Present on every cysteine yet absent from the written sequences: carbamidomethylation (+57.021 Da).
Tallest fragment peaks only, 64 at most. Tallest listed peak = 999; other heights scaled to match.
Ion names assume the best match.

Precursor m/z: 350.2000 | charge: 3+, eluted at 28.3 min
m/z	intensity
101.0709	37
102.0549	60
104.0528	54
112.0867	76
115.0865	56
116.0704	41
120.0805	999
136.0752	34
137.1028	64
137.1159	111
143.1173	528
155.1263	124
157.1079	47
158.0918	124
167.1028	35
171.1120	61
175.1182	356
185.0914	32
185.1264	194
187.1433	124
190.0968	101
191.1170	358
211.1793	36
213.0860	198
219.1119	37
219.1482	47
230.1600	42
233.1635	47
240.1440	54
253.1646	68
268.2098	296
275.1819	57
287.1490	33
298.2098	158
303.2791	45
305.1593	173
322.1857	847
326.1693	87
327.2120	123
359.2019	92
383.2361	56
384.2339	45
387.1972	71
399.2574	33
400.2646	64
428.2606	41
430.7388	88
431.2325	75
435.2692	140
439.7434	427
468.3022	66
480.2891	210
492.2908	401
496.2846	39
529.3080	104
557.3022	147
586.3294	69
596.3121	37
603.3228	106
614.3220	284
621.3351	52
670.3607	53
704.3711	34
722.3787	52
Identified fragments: 175.1182 is y1 +R | 322.1857 is y2 +F | 435.2692 is y3 +L | 492.2908 is y4 +G | 621.3351 is y5 +E | 722.3787 is y6 +T | 439.7434 is y7²⁺ +R | 496.2846 is y8²⁺ +L | 171.1120 is b2 +GL | 327.2120 is b3 +R | 428.2606 is b4 +T | 557.3022 is b5 +E | 614.3220 is b6 +G | 157.1079 is y1-H2O | 158.0918 is y1-NH3 | 305.1593 is y2-NH3 | 603.3228 is y5-H2O | 704.3711 is y6-H2O | 430.7388 is y7-H2O²⁺ | 431.2325 is y7-NH3²⁺ | 596.3121 is b6-H2O | 143.1173 is a2 | 400.2646 is a4 | 529.3080 is a5 | 586.3294 is a6 | 387.1972 is int(RTE) | 102.0549 is imm(E) | 112.0867 is imm(R-NH3) | 120.0805 is imm(F)
Call: GLRTEGLFR
Reliability: high, 99%
Mods: none
Molecular formula: C46H77N15O13
Calculated monoisotopic mass: 1047.5825 Da
Precursor error: -4.1 ppm
Explained intensity: 64%
Bond coverage: 8 of 8
Protein: Rho GTPase-activating protein 8 (ARHGAP8, P85298)
Position in protein: 255-263
Taxon: Homo sapiens
Neutral mass: 1047.578 Da

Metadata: Organism(s): Homo sapiens. Sample details: strain: HEK293; material: cells; extract: total proteome; method: SILAC labelling; fraction: 10. Peptides were produced with trypsin as the protease. Ions fragmented via HCD.